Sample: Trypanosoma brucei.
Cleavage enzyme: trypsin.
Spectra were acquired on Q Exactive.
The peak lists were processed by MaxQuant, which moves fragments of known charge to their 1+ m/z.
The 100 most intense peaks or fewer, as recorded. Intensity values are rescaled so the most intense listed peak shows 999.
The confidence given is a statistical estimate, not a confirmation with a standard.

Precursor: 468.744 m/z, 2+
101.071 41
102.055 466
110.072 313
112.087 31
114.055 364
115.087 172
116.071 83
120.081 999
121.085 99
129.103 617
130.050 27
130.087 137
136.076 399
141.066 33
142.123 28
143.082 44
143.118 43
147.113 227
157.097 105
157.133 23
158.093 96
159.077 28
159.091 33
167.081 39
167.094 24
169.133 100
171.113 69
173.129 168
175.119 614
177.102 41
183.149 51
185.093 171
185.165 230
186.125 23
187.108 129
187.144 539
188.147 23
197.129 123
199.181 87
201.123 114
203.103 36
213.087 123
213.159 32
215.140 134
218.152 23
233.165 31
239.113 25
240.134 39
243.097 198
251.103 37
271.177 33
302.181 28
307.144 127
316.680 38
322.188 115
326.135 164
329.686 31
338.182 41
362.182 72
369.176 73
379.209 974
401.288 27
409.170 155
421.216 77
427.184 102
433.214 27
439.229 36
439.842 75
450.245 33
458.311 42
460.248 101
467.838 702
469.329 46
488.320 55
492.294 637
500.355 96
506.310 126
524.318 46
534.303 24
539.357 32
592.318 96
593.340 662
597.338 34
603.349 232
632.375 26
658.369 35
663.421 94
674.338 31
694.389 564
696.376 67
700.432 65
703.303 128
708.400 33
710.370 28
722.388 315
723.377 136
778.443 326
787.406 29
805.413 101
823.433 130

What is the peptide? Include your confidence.
[Acetyl]-AETTIGFR (99%)

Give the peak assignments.
102.055 [immonium E], 112.087 [immonium R-NH3], 114.055 [b1], 120.081 [immonium F], 121.085 [immonium F iso1], 143.118 [int IG-CO], 158.093 [y1-NH3], 171.113 [int IG], 175.119 [y1], 185.093 [int TT-H2O], 187.144 [int TI-CO], 188.147 [int TI-CO iso1], 197.129 [int TI-H2O], 203.103 [int TT], 215.140 [int TI], 243.097 [b2], 322.188 [y2], 326.135 [b3-H2O], 362.182 [y3-NH3], 379.209 [y3], 427.184 [b4-H2O], 492.294 [y4], 593.340 [y5], 694.389 [y6], 823.433 [y7]

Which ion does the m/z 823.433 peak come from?
The ion at m/z 823.433 is y7, corresponding to the last 7 residues (ETTIGFR), charge 1+.